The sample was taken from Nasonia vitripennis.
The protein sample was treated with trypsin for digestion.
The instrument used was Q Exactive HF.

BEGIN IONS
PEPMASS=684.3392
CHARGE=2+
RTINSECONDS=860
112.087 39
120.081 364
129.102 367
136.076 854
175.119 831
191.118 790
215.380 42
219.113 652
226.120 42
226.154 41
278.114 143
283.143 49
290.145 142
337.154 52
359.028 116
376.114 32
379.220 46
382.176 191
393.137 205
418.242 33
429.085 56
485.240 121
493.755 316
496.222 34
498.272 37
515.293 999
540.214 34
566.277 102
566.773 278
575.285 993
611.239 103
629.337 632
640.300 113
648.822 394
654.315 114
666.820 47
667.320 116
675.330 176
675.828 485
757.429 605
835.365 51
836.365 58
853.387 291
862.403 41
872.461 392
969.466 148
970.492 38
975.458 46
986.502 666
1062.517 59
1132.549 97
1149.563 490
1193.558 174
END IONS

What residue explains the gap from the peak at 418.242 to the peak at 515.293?
The gap amounts to 97.051; the matching residue is proline (P) at residue mass 97.053.

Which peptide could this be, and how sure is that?
AFYNDKNPKDR
Chance of being right: 0.99

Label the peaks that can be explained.
m/z 112.087: Imm-R-17
m/z 120.081: Imm-F
m/z 136.076: Imm-Y
m/z 175.119: y1
m/z 191.118: a2
m/z 219.113: b2
m/z 226.154: PK internal
m/z 278.114: YN internal
m/z 290.145: y2
m/z 379.220: y6^2+
m/z 382.176: b3
m/z 393.137: YND internal
m/z 418.242: y3
m/z 485.240: y8-17^2+
m/z 493.755: y8^2+
m/z 496.222: b4
m/z 498.272: y4-17
m/z 515.293: y4
m/z 566.277: y9-18^2+
m/z 566.773: y9-17^2+
m/z 575.285: y9^2+
m/z 611.239: b5
m/z 629.337: y5
m/z 640.300: y10-17^2+
m/z 648.822: y10^2+
m/z 675.330: precursor-18^2+
m/z 675.828: precursor-17^2+
m/z 757.429: y6
m/z 835.365: b7-18
m/z 836.365: b7-17
m/z 853.387: b7
m/z 872.461: y7
m/z 969.466: y8-17
m/z 986.502: y8
m/z 1132.549: y9-17
m/z 1149.563: y9
m/z 1193.558: b10

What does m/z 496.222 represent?
For m/z 496.222, the assignment is b4: the first 4 residues (AFYN), charge 1+.

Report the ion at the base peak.
Ion y4 is the peak at m/z 515.293: the last 4 residues (PKDR), charge 1+.